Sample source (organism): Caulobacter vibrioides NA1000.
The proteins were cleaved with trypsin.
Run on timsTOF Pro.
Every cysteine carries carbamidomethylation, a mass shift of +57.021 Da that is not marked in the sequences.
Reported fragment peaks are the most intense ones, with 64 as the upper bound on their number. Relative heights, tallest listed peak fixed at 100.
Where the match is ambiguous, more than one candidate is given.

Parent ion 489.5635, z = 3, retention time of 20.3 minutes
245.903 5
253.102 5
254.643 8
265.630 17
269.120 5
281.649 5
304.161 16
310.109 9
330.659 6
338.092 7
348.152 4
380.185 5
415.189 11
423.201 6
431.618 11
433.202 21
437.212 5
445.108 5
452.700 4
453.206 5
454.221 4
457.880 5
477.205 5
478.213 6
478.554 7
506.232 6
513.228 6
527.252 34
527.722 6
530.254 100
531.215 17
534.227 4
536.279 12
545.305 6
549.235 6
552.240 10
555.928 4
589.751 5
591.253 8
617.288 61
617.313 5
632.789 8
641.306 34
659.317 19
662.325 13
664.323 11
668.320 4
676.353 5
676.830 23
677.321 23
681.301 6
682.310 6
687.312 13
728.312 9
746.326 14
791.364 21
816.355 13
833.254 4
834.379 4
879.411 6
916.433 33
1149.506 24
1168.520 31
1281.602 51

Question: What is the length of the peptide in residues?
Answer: Number of residues: 13.

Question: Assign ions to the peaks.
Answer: 304.161 (y_2 +ER); 433.202 (y_3 +E); 530.254 (y_4 +P); 265.630 (y_4^2+); 617.288 (y_5 +S); 746.326 (y_6 +E); 916.433 (y_8 +GL); 527.252 (y_9^2+ +H); 1168.520 (y_10 +D); 1281.602 (y_11 +I); 641.306 (y_11^2+); 676.830 (y_12^2+ +A); 415.189 (y_3-H2O); 513.228 (y_4-NH3); 728.312 (y_6-H2O); 632.789 (y_11-NH3^2+); 534.227 (b_5-NH3); 591.253 (b_6-NH3); 437.212 (int(AIDH))

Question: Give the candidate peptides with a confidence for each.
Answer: {"NAIDHGLESPEER": "99%"}

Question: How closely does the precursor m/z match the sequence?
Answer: Theoretical m/z = 489.5672, thus error = -7.5 ppm.